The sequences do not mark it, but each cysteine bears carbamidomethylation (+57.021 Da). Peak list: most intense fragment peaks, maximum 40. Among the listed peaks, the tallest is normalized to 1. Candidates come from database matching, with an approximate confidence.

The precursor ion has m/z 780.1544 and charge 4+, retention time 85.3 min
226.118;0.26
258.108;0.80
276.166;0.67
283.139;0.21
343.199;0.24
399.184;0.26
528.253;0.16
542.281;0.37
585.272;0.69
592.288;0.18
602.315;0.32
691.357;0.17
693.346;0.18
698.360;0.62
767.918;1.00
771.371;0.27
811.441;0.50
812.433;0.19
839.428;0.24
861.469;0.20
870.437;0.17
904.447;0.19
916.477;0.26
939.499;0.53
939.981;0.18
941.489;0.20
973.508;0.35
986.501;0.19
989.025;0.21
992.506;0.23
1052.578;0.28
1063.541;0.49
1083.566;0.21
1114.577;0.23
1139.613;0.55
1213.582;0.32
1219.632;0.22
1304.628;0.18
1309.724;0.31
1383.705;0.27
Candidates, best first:
1. AEGLGNYSVHLVEVDPQGLSLQLLGHDTR, high, 90%
Modified residues: none; Monoisotopic mass: 3116.5891 Da; Mass error: -0.2 ppm; Explained intensity: 54%; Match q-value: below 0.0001; Precursor neutral mass: 3116.588 Da
Fragment annotation: 276.166 [y2] | 528.253 [y4] | 585.272 [y5] | 698.360 [y6] | 811.441 [y7] | 939.499 [y8] | 1052.578 [y9] | 1139.613 [y10] | 1309.724 [y12] | 767.918 [y14++] | 989.025 [y18++] | 916.477 [y25+++] | 258.108 [b3] | 226.118 [int(PQ)] | 283.139 [int(PQG)]

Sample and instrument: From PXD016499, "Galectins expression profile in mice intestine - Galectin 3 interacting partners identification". The analysed material came from Mus musculus. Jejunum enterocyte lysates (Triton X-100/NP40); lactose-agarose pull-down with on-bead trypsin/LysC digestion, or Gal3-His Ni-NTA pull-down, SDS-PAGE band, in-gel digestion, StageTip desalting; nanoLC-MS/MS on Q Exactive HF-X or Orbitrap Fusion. Sample details: strain: C57BL/6; material: jejunum enterocytes. Enzyme: trypsin. Fragmentation by HCD.